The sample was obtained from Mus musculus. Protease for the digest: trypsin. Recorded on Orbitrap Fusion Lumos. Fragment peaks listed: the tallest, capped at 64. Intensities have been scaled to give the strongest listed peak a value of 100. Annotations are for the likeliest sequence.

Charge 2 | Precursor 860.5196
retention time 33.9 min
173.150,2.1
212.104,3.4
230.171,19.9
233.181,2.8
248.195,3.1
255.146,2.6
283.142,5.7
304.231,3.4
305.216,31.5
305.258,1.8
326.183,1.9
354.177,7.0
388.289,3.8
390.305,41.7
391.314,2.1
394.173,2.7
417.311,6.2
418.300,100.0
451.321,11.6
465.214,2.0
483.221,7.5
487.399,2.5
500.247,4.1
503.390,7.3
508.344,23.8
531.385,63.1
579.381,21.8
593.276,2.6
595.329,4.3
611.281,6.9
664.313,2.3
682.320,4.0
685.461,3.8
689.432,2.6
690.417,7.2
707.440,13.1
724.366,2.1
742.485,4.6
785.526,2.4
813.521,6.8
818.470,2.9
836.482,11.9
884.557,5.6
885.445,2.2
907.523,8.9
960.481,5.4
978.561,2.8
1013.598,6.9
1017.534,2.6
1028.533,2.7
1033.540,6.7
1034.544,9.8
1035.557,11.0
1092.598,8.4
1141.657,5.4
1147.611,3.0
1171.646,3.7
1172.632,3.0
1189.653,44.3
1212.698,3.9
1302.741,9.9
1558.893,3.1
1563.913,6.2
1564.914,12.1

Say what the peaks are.
451.32 (y1), 508.34 (y2), 579.38 (y3), 707.44 (y4), 836.48 (y5), 907.52 (y6), 978.56 (y7), 1092.60 (y9), 1189.65 (y10), 595.33 (y10++), 1302.74 (y11), 418.30 (b1), 531.39 (b2), 685.46 (b4), 742.49 (b5), 813.52 (b6), 884.56 (b7), 1013.60 (b8), 1141.66 (b9), 1212.70 (b10), 689.43 (y4-H2O), 690.42 (y4-NH3), 818.47 (y5-H2O), 1171.65 (y10-H2O), 1172.63 (y10-NH3), 390.31 (a1), 503.39 (a2), 785.53 (a6), 212.10 (PGG internal), 283.14 (PGGA internal), 354.18 (PGGAA internal), 483.22 (PGGAAE internal), 305.22 (whole tag)

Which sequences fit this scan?
[TMTpro]-ILPGGAAEQAGK[TMTpro]
ID confidence: high, 99%

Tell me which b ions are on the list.
b1, b2, b4, b5, b6, b7, b8, b9 and b10.